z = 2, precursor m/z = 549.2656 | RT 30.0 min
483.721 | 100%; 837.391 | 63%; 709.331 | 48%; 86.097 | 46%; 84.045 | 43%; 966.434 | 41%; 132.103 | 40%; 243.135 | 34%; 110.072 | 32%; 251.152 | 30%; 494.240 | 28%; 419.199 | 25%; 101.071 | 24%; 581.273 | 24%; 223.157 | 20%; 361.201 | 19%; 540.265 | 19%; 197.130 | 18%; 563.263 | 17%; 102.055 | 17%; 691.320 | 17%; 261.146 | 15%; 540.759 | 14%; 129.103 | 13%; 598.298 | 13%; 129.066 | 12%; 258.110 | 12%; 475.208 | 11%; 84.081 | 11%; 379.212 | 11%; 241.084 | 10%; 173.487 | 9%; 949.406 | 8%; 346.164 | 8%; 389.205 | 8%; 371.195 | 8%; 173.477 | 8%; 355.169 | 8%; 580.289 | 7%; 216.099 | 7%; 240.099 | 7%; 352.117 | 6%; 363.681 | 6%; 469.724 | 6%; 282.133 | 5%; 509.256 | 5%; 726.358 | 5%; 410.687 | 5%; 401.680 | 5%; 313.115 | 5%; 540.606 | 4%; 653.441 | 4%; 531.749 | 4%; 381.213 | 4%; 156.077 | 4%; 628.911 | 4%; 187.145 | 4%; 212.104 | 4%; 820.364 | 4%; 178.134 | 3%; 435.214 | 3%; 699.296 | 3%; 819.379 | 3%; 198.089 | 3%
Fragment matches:
* 84.045 = imm E-18
* 86.097 = imm L/I
* 101.071 = imm Q
* 102.055 = imm E
* 110.072 = imm H
* 132.103 = y1
* 198.089 = SQ-18 internal
* 216.099 = SQ internal
* 223.157 = a2
* 240.099 = QE-18 internal
* 243.135 = y2-18
* 251.152 = b2
* 258.110 = QE internal
* 261.146 = y2
* 282.133 = b5-18(2+)
* 346.164 = b6-18(2+)
* 355.169 = b6(2+)
* 361.201 = b3-18
* 371.195 = y3-18
* 379.212 = b3
* 389.205 = y3
* 410.687 = b7-17(2+)
* 419.199 = b7(2+)
* 475.208 = b8-17(2+)
* 483.721 = b8(2+)
* 494.240 = b4
* 540.265 = prec-18(2+)
* 540.759 = prec-17(2+)
* 563.263 = b5-18
* 581.273 = b5
* 691.320 = b6-18
* 709.331 = b6
* 819.379 = b7-18
* 820.364 = b7-17
* 837.391 = b7
* 949.406 = b8-17
* 966.434 = b8
Peptide matches:
- HLQDSQQEI: 99%
PTMs: none
Calculated monoisotopic mass: 1096.5149 Da
Precursor error: +1.6 ppm
Explained intensity: 82%
Bond coverage: 7 of 8
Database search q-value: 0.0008
Species: Homo sapiens
Measured neutral mass: 1096.517 Da
Order taken from the database: H1-L2

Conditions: Sample: Homo sapiens. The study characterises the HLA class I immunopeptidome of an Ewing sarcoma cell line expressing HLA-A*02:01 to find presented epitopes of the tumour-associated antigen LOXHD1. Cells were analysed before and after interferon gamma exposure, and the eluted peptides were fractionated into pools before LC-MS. The sample: run type: fraction series; strain: SK-N-MC expressing HLA-A*02:01; material: cells; health: Ewing sarcoma; treatment: interferon gamma; dose: 100 IU/mL; time: 24 h; extract: HLA class I peptides (bb7.2 immunoprecipitation); fraction: 10. Peptides analyzed as is, no protease digest. The spectra come from Orbitrap Fusion, and fragmentation was by HCD.